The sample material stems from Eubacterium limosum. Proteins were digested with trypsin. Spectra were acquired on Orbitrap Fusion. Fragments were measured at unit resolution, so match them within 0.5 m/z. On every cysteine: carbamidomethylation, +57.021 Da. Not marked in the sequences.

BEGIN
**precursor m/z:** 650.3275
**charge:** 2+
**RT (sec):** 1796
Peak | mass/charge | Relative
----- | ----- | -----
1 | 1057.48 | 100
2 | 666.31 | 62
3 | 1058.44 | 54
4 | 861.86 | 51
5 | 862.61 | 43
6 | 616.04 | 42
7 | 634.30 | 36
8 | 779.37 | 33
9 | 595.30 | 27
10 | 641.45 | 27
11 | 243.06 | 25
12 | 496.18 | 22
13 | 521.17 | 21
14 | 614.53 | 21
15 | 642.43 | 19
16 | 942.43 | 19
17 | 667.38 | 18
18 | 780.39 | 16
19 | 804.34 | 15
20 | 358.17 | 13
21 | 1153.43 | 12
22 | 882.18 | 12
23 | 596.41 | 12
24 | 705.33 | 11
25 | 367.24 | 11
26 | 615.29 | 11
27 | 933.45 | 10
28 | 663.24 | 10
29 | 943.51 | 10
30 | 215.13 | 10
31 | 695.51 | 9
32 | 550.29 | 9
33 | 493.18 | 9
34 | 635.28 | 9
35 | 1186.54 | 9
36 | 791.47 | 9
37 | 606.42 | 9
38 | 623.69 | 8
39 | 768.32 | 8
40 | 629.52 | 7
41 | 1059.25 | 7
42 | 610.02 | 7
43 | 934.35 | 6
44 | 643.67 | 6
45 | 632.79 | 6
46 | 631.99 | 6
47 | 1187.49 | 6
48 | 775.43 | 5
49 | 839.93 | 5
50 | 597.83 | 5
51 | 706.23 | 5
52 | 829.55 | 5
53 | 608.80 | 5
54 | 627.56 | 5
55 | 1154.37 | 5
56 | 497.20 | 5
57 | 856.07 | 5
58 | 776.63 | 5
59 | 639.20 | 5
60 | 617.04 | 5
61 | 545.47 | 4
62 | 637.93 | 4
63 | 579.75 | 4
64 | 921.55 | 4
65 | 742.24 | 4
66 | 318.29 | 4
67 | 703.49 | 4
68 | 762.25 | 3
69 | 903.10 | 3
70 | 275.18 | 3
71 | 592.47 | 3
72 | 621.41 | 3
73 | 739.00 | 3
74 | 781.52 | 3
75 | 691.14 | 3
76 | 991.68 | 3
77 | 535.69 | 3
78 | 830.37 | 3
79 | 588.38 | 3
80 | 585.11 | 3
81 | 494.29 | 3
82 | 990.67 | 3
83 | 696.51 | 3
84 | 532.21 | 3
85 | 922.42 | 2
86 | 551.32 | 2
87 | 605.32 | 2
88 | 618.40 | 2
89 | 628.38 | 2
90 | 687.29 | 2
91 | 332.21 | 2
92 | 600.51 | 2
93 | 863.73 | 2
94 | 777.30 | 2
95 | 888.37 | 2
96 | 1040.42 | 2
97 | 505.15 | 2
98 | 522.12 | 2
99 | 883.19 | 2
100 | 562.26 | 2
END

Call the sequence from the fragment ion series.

Precursor record: m/z 650.3275 | charge 2+ | neutral mass 1298.640 Da.

y series from the C-terminal end, starting value H2O + H+ (19.018):
y(n) 367.24: +348.22 = a gap that this step does not resolve
y(n) 496.18: +128.94 = E
y(n) 595.30: +99.12 = V
y(n) 666.31: +71.01 = A
y(n) 779.37: +113.06 = L/I
y(n) 942.43: +163.06 = Y
y(n) 1057.48: +115.05 = D
y(n) 1186.54: +129.06 = E
Last y ion to MH+: 113.11 = L/I

b ions: N-terminus first, starting mass one proton (1.007):
b2 243.06: +242.05 = possibly E + L/I, or K/Q + N
b3 358.17: +115.11 = D
b4 521.17: +163.00 = Y
b5 634.30: +113.13 = L/I
b6 705.33: +71.03 = A
b7 804.34: +99.01 = V
b8 933.45: +129.11 = E
b10 1153.43: +219.98 = possibly G + Y
Remaining mass between the last b ion and MH+ - H2O: 128.21 = K/Q

Sequence with mass gaps: LEDYLAVE[gap 219.98](K/Q). L = Leu or Ile.

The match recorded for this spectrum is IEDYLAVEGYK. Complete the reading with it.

219.98 = GY (calculated 220.085)
Whole peptide: calculated 1298.639 Da, measured 1298.640.

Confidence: confident
Assignments: 215.13 (a2), 243.06 (b2), 358.17 (b3), 367.24 (y3), 493.18 (a4), 496.18 (y4), 497.20 (y4 isotope), 521.17 (b4), 522.12 (b4 isotope), 595.30 (y5), 596.41 (y5 isotope), 634.30 (b5), 635.28 (b5 isotope), 641.45 (parent-H2O++), 666.31 (y6), 667.38 (y6 isotope), 687.29 (b6-H2O), 705.33 (b6), 706.23 (b6 isotope), 779.37 (y7), 780.39 (y7 isotope), 804.34 (b7), 933.45 (b8), 934.35 (b8 isotope), 942.43 (y8), 943.51 (y8 isotope), 1040.42 (y9-NH3), 1057.48 (y9), 1058.44 (y9 isotope), 1153.43 (b10), 1154.37 (b10 isotope), 1186.54 (y10), 1187.49 (y10 isotope)